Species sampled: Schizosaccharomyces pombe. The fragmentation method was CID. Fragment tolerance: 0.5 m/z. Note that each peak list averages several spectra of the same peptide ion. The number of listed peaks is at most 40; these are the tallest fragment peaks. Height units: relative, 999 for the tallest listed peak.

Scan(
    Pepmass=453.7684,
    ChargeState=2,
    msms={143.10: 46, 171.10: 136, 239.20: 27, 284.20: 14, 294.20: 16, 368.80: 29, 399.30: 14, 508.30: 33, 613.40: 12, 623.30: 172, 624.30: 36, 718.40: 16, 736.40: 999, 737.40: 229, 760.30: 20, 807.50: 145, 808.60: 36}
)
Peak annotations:
294.20: y2
508.30: y4
623.30: y5
736.40: y6
368.80: y6++
807.50: y7
171.10: b2
284.20: b3
399.30: b4
613.40: b6
760.30: b7
718.40: y6-H2O
143.10: a2
624.30: y5 isotope
737.40: y6 isotope
808.60: y7 isotope
Hits:
- VALDTLFK - 99%
Formula: C43H71N9O12 | Theoretical neutral mass: 905.5222 Da | Bond coverage: 6 of 7 | Source protein: Dihydroxyacetone kinase 1 (dak1, O13902) | Position in protein: 495-502 | Order not fixed by the main ion series: T5-L6